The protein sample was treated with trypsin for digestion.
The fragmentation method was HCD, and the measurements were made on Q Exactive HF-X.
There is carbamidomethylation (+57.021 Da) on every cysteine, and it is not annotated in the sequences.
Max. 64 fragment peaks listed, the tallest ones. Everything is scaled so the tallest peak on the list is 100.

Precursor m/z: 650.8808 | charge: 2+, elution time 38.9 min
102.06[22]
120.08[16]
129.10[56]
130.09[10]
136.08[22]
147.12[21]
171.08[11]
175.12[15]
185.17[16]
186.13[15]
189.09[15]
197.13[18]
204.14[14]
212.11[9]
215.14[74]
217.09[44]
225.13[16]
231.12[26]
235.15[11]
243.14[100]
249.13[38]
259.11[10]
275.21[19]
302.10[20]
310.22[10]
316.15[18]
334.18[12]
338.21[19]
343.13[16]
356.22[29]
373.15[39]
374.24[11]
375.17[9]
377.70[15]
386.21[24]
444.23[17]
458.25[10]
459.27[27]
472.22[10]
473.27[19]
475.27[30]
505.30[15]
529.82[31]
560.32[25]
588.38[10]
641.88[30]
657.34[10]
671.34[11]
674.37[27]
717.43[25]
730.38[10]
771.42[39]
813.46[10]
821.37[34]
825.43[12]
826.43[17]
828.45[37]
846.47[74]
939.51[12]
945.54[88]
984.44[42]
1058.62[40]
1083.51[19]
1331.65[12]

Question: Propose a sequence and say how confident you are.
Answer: ELIVEEEAIKK - 99%

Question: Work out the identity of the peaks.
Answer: {"102.06": "a1", "129.10": "y1-H2O", "130.09": "y1-NH3", "147.12": "y1", "215.14": "a2", "225.13": "b2-H2O", "243.14": "b2", "275.21": "y2", "338.21": "b3-H2O", "356.22": "b3", "473.27": "y8^2", "529.82": "y9^2", "588.38": "y5", "641.88": "prec-H2O^2", "717.43": "y6", "846.47": "y7", "945.54": "y8", "1058.62": "y9"}
Probably co-isolated: EFNVKPYNEGPNTGNLR, charge 3, m/z 650.33; its peaks: y1 175.12, y4 459.27, y5 560.32, y6 674.37, y7 771.42, y8 828.45, y12 1331.65